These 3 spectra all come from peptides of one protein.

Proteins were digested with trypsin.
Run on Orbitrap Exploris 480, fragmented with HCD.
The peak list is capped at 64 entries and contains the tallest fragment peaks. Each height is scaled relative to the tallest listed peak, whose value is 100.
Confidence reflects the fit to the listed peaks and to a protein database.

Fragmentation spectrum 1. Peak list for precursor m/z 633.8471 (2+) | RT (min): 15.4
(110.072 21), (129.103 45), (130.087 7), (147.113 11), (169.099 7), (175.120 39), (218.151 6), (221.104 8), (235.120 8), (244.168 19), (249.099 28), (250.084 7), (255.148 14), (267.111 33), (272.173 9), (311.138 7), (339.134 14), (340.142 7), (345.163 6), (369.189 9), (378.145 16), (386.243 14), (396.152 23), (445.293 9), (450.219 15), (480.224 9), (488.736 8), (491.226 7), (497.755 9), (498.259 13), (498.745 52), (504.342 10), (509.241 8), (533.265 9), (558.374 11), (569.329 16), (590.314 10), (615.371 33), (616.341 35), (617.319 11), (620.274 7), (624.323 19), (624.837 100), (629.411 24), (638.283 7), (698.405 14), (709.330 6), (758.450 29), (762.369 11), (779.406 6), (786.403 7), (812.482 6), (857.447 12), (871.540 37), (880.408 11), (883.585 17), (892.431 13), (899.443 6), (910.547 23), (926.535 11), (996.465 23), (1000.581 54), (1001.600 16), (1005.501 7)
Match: EHELEALAAKR
How sure: very strong, 99%
Lower-ranked matches: n/a
Annotated peaks: {"y1": 175.120, "y4": 445.293, "y5": 558.374, "y6": 629.411, "y7": 758.450, "y8": 871.540, "y9": 1000.581, "y10(2+)": 569.329, "b2": 267.111, "b3": 396.152, "b4": 509.241, "b5": 638.283, "b2-H2O": 249.099, "b3-H2O": 378.145, "b4-H2O": 491.226, "b5-H2O": 620.274, "parent-H2O(2+)": 624.837, "imm H": 110.072}

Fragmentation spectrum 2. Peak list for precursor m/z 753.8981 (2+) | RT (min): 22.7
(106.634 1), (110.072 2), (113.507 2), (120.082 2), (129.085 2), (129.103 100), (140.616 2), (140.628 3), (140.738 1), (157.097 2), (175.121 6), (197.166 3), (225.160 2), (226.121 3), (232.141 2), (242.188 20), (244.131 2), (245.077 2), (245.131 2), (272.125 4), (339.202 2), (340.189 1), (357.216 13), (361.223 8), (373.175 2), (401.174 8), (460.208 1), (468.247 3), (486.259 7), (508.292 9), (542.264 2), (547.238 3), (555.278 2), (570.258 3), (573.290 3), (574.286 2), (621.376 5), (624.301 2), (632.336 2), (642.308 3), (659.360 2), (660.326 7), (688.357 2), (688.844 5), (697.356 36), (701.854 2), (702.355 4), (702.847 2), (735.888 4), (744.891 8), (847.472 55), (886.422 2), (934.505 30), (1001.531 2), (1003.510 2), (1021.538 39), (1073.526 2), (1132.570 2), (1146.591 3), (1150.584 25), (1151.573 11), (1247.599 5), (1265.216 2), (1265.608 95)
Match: LKDESSPELFSVR
How sure: very strong, 99%
Lower-ranked matches: n/a
Annotated peaks: {"y1": 175.121, "y3": 361.223, "y4": 508.292, "y5": 621.376, "y7": 847.472, "y8": 934.505, "y9": 1021.538, "y10": 1150.584, "y11": 1265.608, "y12(2+)": 697.356, "b2": 242.188, "b3": 357.216, "b4": 486.259, "b5": 573.290, "b6": 660.326, "b8": 886.422, "y10-H2O": 1132.570, "y11-H2O": 1247.599, "y11-H2O(2+)": 624.301, "y12-H2O(2+)": 688.357, "y12-NH3(2+)": 688.844, "b2-NH3": 225.160, "b3-H2O": 339.202, "b3-NH3": 340.189, "b4-H2O": 468.247, "b5-H2O": 555.278, "b6-H2O": 642.308, "parent-H2O(2+)": 744.891, "int. KD": 244.131, "int. DE": 245.077, "int. SSP": 272.125, "int. KDE": 373.175, "int. KDES": 460.208, "imm F": 120.082}

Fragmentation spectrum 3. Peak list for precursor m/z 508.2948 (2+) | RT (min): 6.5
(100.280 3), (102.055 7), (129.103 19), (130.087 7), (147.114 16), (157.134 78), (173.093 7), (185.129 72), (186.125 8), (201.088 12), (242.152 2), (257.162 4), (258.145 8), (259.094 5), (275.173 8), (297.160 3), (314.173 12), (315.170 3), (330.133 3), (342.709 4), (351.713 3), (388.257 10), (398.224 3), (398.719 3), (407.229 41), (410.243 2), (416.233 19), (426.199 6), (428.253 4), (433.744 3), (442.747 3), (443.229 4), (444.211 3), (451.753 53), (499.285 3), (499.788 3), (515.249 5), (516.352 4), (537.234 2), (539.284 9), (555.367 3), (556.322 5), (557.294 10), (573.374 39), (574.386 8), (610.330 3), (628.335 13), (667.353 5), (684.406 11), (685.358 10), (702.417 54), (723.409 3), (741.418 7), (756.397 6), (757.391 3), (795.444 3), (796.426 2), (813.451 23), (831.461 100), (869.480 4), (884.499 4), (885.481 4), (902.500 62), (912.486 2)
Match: LAEEGKIQK
How sure: very strong, 99%
Lower-ranked matches: n/a
Annotated peaks: {"y1": 147.114, "y2": 275.173, "y3": 388.257, "y4": 516.352, "y5": 573.374, "y6": 702.417, "y6(2+)": 351.713, "y7": 831.461, "y7(2+)": 416.233, "y8": 902.500, "y8(2+)": 451.753, "b2": 185.129, "b3": 314.173, "b6": 628.335, "b7": 741.418, "b8": 869.480, "y1-H2O": 129.103, "y1-NH3": 130.087, "y2-H2O": 257.162, "y2-NH3": 258.145, "y6-H2O": 684.406, "y6-H2O(2+)": 342.709, "y7-H2O": 813.451, "y7-H2O(2+)": 407.229, "y8-H2O(2+)": 442.747, "b7-H2O": 723.409, "a2": 157.134, "parent-H2O(2+)": 499.285, "int. AE-CO": 173.093, "int. GK": 186.125, "int. AE": 201.088, "int. IQ": 242.152, "int. EE": 259.094, "int. EGK": 315.170, "int. AEE": 330.133, "int. EGKI": 428.253, "int. EEGK": 444.211, "imm E": 102.055, "parent-H2O(2+) iso1": 499.788}

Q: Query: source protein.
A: Endonuclease MutS2 (mutS2, A0A4P6HK61, Solidesulfovibrio carbinolicus).

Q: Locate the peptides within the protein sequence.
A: LKDESSPELFSVR (142-154), EHELEALAAKR (533-543), LAEEGKIQK (544-552).

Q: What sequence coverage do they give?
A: covered=33; length=773 residues; coverage=4%